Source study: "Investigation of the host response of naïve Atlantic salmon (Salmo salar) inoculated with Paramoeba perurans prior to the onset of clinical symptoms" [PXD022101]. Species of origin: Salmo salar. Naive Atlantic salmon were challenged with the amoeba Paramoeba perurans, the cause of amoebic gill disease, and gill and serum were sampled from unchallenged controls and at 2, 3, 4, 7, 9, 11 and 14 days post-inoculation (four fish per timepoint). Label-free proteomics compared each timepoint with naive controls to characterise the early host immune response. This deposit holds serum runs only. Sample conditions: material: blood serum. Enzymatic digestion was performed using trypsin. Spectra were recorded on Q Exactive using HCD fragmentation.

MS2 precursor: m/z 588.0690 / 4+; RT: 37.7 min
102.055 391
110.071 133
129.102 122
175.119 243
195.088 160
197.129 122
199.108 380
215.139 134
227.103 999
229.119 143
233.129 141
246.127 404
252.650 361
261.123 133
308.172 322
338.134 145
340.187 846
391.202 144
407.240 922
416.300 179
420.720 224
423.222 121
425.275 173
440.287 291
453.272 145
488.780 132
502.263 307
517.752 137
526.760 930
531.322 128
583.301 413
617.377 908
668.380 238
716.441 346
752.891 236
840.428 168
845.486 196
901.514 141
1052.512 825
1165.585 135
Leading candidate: HGIVPIVEPEILPDGDHDLKR
P(correct): 0.99
Calculated monoisotopic mass: 2348.2488 Da
Precursor mass error: -0.8 ppm
Share of listed intensity explained: 84%
Bonds covered: 14 of 20
Neutral mass: 2348.247 Da
Specificity: one end was not made by the enzyme
Order not fixed by the main ion series: H1-G2, P9-I11, P13-D14, G15-D16, L19-K20
Fragment annotation:
102.055 391 imm E
110.071 133 imm H
129.102 122 none
175.119 243 y1
195.088 160 b2
197.129 122 int. VP
199.108 380 int. EP-CO
215.139 134 none
227.103 999 int. EP
229.119 143 int. VE
233.129 141 none
246.127 404 none
252.650 361 b5^2
261.123 133 none
308.172 322 b3
338.134 145 none
340.187 846 int. PEI
391.202 144 none
407.240 922 b4
416.300 179 y3
420.720 224 y7^2
423.222 121 none
425.275 173 none
440.287 291 none
453.272 145 int. PEIL
488.780 132 none
502.263 307 y13^3
517.752 137 y9-H2O^2
526.760 930 y9^2
531.322 128 y4
583.301 413 y10^2
617.377 908 b6
668.380 238 y5
716.441 346 b7
752.891 236 y13^2
840.428 168 y7
845.486 196 b8
901.514 141 none
1052.512 825 y9
1165.585 135 y10